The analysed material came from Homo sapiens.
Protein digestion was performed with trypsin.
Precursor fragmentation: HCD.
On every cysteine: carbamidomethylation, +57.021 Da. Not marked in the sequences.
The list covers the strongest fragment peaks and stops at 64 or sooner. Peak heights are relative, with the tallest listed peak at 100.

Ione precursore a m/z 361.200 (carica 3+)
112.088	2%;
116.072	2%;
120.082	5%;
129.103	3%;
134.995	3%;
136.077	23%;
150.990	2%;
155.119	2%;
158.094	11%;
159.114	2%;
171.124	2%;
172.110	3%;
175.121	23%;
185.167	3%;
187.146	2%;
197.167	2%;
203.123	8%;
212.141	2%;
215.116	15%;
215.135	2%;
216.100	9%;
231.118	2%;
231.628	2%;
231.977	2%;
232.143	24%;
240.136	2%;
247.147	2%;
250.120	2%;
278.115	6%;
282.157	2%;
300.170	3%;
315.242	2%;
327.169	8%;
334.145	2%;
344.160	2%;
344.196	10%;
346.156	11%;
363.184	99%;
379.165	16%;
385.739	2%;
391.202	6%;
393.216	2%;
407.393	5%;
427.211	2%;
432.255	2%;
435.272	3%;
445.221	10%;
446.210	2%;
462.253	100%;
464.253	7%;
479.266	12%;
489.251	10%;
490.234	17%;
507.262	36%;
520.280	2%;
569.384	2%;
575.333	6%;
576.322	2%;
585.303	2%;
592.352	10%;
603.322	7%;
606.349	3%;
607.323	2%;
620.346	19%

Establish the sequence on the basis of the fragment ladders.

The 3+ precursor ion, m/z 361.200, has neutral mass 1080.578 Da.

y series, C-terminal residue first, counted from water plus a proton (19.018):
y1 175.121: +156.103 = R
y2 232.143: +57.022 = G
y3 363.184: +131.041 = M
y4 462.253: +99.069 = V
y5 575.333: +113.080 = L/I
The gap from the last y ion to the whole peptide (MH+) is 506.25, which corresponds to a stretch that the mass alone does not identify

Start at 1.007 (a proton) and follow the b series from the N-terminus:
b 344.196: +343.189 = a stretch that the mass alone does not identify
b 507.262: +163.066 = Y
b 620.346: +113.084 = L/I

Putting the steps together: {343.189}YLVMGR. This is not a full sequence. L is written for L/I.

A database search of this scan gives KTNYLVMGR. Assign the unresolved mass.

Gap 343.189 -> KTN (343.186)
Total: 1080.575 Da calculated, 1080.578 Da from the precursor.

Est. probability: 0.90
Fragment assignments: R-NH3 immonium = 112.088; Y immonium = 136.077; y1-NH3 = 158.094; y1 = 175.121; internal VM-CO = 203.123; b2-H2O = 212.141; y2-NH3 = 215.116; internal TN = 216.100; internal VM = 231.118; y4^2+ = 231.628; y2 = 232.143; internal NY-CO = 250.120; internal NY = 278.115; b3-NH3 = 327.169; b3 = 344.196; y3-NH3 = 346.156; y3 = 363.184; internal TNY = 379.165; internal NYL = 391.202; y4 = 462.253; a4 = 479.266; b4-H2O = 489.251; b4-NH3 = 490.234; b4 = 507.262; y5 = 575.333; a5 = 592.352; b5-NH3 = 603.322; b5 = 620.346